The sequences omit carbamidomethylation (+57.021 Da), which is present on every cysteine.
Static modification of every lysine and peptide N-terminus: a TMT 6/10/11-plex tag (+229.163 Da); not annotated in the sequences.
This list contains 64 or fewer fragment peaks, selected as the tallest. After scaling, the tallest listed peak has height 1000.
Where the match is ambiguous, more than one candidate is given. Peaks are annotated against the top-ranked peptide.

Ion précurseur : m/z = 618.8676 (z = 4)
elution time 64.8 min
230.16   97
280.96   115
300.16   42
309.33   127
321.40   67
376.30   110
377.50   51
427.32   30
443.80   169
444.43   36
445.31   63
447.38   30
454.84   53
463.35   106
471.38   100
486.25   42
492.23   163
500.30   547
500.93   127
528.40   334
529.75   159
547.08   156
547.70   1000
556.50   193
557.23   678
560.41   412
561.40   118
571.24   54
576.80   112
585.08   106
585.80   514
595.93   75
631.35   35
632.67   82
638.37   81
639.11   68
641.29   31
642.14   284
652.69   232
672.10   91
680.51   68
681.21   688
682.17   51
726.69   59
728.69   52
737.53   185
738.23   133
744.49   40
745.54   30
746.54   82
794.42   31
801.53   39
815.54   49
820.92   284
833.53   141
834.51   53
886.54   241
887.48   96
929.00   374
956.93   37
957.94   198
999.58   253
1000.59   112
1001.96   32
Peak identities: 376.30 = y1; 463.35 = y2; 560.41 = y3; 280.96 = y3 2+; 309.33 = y4 2+; 746.54 = y5; 833.53 = y6; 595.93 = y7 2+; 652.69 = y8 2+; 681.21 = y9 2+; 737.53 = y10 2+; 492.23 = y10 3+; 886.54 = b6; 999.58 = b7; 500.30 = b7 2+; 557.23 = b8 2+; 585.80 = b9 2+; 642.14 = b10 2+; 929.00 = b13 2+; 445.31 = y2-H2O; 672.10 = y9-H2O 2+; 561.40 = y3 isotope; 834.51 = y6 isotope; 887.48 = b6 isotope; 1000.59 = b7 isotope
Suggested sequence: NWLDGAIIGLKSEGPSK
P(correct): 99%
Could also be: none
Monoisotopic mass: 2471.4356 Da
Precursor mass error: +2.3 ppm
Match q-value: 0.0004
Order taken from the database: N1-A6

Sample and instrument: The analysed material came from Pelagomonas calceolata. Cell pellets lysed, proteins reduced, alkylated, trypsin digested, C18 desalted, TMT10plex labelled with pooled reference channels, five sets fractionated by high-pH C18 and analysed on an LTQ Orbitrap Velos. Sample conditions: strain: CCMP1756; material: cells; medium: Aquil synthetic seawater; mixed conditions: iron replete, deplete and resupply at high and low light, day and night, plus pooled reference; fraction: 9. Digestion: trypsin. Acquisition details: instrument LTQ Orbitrap Velos, fragmentation CID. MS2 resolution: low (0.5 m/z tolerance).